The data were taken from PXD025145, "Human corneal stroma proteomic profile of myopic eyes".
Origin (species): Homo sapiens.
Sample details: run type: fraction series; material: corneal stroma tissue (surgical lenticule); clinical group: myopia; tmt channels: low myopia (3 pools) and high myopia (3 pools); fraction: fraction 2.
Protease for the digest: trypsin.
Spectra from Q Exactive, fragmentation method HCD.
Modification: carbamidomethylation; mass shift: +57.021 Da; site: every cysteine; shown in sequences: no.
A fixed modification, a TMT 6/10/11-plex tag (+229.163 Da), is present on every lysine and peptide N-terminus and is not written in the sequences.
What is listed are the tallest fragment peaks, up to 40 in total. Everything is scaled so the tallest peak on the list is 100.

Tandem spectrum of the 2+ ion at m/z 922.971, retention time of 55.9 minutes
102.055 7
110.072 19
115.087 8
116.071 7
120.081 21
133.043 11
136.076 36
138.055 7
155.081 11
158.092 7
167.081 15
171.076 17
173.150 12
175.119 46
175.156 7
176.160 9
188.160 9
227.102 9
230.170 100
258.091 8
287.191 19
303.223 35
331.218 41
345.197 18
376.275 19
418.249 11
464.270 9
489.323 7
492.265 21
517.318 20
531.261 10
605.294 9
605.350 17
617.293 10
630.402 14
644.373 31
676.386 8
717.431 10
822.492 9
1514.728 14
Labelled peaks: 175.119: y1 +R | 644.373: y5 | 1514.728: y12 | 331.218: b1 +T | 158.092: y1-NH3 | 492.265: y8-H2O++ | 303.223: a1 | 102.055: imm E | 133.043: imm C(cam) | 230.170: cleaved tag
Peptide candidates:
1. TPCQQELDQVLER	90%
Mods: only the fixed ones
Molecular formula: C74[13C]4H130N21[15N]O27S
Calculated monoisotopic mass: 1843.9301 Da
Protein: Insulin-like growth factor-binding protein 2 (IGFBP2, P18065)
Residues: 225-237
Species: Homo sapiens
Neutral mass: 1843.927 Da
Residues the ladder does not order: P2-D8, Q9-E12